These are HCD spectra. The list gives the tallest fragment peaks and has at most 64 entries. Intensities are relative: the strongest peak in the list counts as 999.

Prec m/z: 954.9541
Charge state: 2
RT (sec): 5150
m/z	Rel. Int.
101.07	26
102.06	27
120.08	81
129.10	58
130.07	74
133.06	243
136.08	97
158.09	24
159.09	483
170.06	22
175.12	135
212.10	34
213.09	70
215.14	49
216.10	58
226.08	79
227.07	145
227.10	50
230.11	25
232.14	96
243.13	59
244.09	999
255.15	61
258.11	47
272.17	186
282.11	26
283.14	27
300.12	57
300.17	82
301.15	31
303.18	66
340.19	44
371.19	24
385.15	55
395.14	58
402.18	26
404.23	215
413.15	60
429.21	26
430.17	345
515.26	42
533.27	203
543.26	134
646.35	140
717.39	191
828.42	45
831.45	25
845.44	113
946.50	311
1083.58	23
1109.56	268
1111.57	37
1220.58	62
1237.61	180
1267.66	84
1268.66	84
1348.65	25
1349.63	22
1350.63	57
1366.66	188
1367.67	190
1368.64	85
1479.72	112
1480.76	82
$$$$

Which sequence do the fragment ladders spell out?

Precursor: m/z 954.9541; charge: 2+; neutral mass: 1907.894 Da.

Beginning at water plus a proton (19.018), read the y ions from the C-terminus:
y1 175.12: +156.10 = R
y2 232.14: +57.02 = G
y3 303.18: +71.04 = A
y4 404.23: +101.05 = T
y5 533.27: +129.04 = E
y6 646.35: +113.08 = L/I
y7 717.39: +71.04 = A
y8 845.44: +128.05 = Q
y9 946.50: +101.06 = T
y10 1109.56: +163.06 = Y
y11 1237.61: +128.05 = Q
y12 1366.66: +129.05 = E
End of the y ladder to MH+: 542.24 = a gap of unknown composition

b ladder as read from the N-terminus, with a proton (1.007) as the base:
b2 244.09: +243.08 = maybe D + Q, or E + N, or G + W; order not shown
b3 430.17: +186.08 = W
b4 543.26: +113.09 = L/I

Reading, N- to C-terminus: (243.08 Da)WLEQYTQALETAGR (unresolved stretches are given as masses). I and L are not distinguished.

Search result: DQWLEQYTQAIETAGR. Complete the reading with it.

243.08: DQ, 243.086 by calculation
Peptide mass: 1907.901 Da (calculated).

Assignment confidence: confident
Ion assignments:
101.07  immonium Q
102.06  immonium E
136.08  immonium Y
158.09  y(1)-NH3+
159.09  immonium W
175.12  y(1)+
212.10  internal-TQ-H2O
215.14  internal-LE-CO
216.10  a(2)+
226.08  b(2)-H2O+
227.07  b(2)-NH3+
230.11  internal-TQ
232.14  y(2)+
243.13  internal-LE
244.09  b(2)+
258.11  internal-EQ
272.17  internal-WL-CO
300.17  internal-WL
301.15  internal-TQA
303.18  y(3)+
371.19  internal-LEQ
402.18  a(3)+
404.23  y(4)+
413.15  b(3)-NH3+
429.21  internal-WLE
430.17  b(3)+
515.26  y(5)-H2O+
533.27  y(5)+
543.26  b(4)+
646.35  y(6)+
717.39  y(7)+
828.42  y(8)-NH3+
845.44  y(8)+
946.50  y(9)+
1109.56  y(10)+
1220.58  y(11)-NH3+
1237.61  y(11)+
1348.65  y(12)-H2O+
1349.63  y(12)-NH3+
1366.66  y(12)+
1367.67  y(12)+ 13C